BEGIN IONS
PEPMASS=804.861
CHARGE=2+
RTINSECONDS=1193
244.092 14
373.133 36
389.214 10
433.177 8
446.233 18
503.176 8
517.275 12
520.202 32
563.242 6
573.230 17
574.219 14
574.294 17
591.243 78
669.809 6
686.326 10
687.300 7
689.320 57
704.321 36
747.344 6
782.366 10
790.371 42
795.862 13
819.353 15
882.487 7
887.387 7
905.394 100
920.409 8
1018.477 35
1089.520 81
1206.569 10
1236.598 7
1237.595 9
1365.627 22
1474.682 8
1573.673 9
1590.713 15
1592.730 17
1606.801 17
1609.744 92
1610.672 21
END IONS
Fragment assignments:
ion	m/z
b_2	244.092
b_3	373.133
y_4	389.214
y_5	446.233
b_4-NH3	503.176
y_6	517.275
b_4	520.202
a_5	563.242
b_5-H2O	573.230
b_5-NH3	574.219
y_7	574.294
b_5	591.243
b_6-H2O	686.326
b_6-NH3	687.300
y_8	689.320
b_6	704.321
y_15^2	747.344
y_9	790.371
precursor-H2O^2	795.862
b_7	819.353
y_10-H2O	887.387
y_10	905.394
b_8	920.409
y_11	1018.477
y_12	1089.520
y_13	1236.598
y_13 13C	1237.595
y_14	1365.627
Peptide: DQEFAIDTN(deam)GAGGQGK
ID confidence: 99%
Modifications: deamidation on N9 | Formula: C66H101N19O28 | Calculated monoisotopic mass: 1607.7063 Da | Bonds covered: 12 of 15 | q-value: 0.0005 | Source protein: Filamin-B (Flnb, Q80X90) | Residues: 961-976 | Taxon: Mus musculus | Order taken from the database: G13-K16

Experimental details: The sample comes from Mus musculus. Sample details: material: bone marrow myeloma cells; treatment: immunoprecipitation with anti-YBX1 antibody; extract: YBX1 immunoprecipitate, in-gel trypsin digest. Proteolysis was carried out with trypsin. Recorded with CID fragmentation (instrument: Q Exactive HF).